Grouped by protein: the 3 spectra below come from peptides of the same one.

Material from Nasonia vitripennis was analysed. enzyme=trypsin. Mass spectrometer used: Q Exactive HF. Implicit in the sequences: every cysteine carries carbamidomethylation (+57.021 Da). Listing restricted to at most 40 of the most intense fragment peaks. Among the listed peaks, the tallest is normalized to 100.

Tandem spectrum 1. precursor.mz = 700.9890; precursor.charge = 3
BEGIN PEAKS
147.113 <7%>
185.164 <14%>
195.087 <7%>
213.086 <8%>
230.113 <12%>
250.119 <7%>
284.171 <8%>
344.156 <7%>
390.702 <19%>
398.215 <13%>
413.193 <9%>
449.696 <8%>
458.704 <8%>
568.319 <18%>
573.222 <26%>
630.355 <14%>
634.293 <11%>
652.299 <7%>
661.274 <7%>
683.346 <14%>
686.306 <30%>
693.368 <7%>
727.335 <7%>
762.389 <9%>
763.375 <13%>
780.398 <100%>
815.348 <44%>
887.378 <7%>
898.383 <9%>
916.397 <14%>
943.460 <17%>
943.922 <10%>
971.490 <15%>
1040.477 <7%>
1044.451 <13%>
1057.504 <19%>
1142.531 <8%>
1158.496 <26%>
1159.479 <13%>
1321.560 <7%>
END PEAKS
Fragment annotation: 780.398 -> y7, 815.348 -> b7, 686.306 -> b6, 573.222 -> b5, 1158.496 -> b10, 390.702 -> y7^2+, 1057.504 -> y9, 568.319 -> y5, 943.460 -> y8, 916.397 -> b8, 683.346 -> y6, 763.375 -> y7-NH3, 398.215 -> y3, 1044.451 -> b9, 230.113 -> internal TQ, 634.293 -> internal PDAVNH, 413.193 -> b4, 898.383 -> b8-H2O, 762.389 -> y7-H2O, 213.086 -> internal PD, 284.171 -> y2, 458.704 -> b8^2+, 449.696 -> b8-H2O^2+, 1040.477 -> y9-NH3, 147.113 -> y1, 344.156 -> internal TQN, 1321.560 -> b11, 195.087 -> b2
Sequences that fit:
* HGAFCLETQNYPDAVNHK (99%)

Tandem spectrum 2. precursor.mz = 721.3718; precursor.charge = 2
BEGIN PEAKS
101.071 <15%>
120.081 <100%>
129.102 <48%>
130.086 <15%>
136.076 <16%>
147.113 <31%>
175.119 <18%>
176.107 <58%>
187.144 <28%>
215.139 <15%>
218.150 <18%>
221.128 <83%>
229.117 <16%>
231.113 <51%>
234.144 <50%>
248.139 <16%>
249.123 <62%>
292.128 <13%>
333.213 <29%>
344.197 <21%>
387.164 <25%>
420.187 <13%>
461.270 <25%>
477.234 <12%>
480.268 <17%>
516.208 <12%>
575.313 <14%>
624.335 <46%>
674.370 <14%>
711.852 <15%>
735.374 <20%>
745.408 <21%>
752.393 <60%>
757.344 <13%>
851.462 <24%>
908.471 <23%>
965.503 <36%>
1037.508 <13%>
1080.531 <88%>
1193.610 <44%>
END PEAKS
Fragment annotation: 120.081 -> Imm-F, 1080.531 -> y9, 221.128 -> a2, 249.123 -> b2, 752.393 -> y6, 231.113 -> b2-H2O, 234.144 -> y2, 129.102 -> y1-H2O, 624.335 -> y5, 1193.610 -> y10, 965.503 -> y8, 147.113 -> y1, 333.213 -> y3, 187.144 -> internal TI-CO, 461.270 -> y4, 851.462 -> y7, 344.197 -> b3-H2O, 229.117 -> internal ID, 136.076 -> Imm-Y, 130.086 -> y1-NH3, 101.071 -> Imm-Q, 215.139 -> internal TI, 420.187 -> internal QYQ, 292.128 -> internal QY, 477.234 -> b4
Sequences that fit:
* FTIDNVQYQVSK (99%)

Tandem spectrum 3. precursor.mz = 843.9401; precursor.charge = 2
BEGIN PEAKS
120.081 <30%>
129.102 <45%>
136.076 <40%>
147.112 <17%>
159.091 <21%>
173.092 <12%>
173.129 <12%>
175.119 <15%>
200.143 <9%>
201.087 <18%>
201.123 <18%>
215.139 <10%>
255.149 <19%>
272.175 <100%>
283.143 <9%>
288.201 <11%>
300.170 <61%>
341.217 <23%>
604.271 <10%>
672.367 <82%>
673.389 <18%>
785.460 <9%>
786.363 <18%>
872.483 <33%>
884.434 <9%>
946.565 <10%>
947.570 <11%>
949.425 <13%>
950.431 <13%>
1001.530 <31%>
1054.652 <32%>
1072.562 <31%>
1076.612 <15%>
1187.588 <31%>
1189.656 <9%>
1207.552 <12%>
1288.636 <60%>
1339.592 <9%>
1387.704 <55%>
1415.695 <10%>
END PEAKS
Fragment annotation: 272.175 -> a2, 672.367 -> y6, 300.170 -> b2, 1288.636 -> y12, 1387.704 -> y13, 872.483 -> y8, 1001.530 -> y9, 1187.588 -> y11, 1072.562 -> y10, 159.091 -> Imm-W, 201.123 -> internal VT, 201.087 -> internal AE, 175.119 -> y1, 173.129 -> internal VT-CO, 173.092 -> internal AE-CO, 288.201 -> y2
Sequences that fit:
* WIVTDAESIPTGEIR (99%)

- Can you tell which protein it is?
  Aldose 1-epimerase (100118860, A0A7M7H7T3).

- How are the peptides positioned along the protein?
  FTIDNVQYQVSK (135-146), WIVTDAESIPTGEIR (251-265), HGAFCLETQNYPDAVNHK (358-375).

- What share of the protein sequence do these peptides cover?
  45 of the 400 residues, or 11%.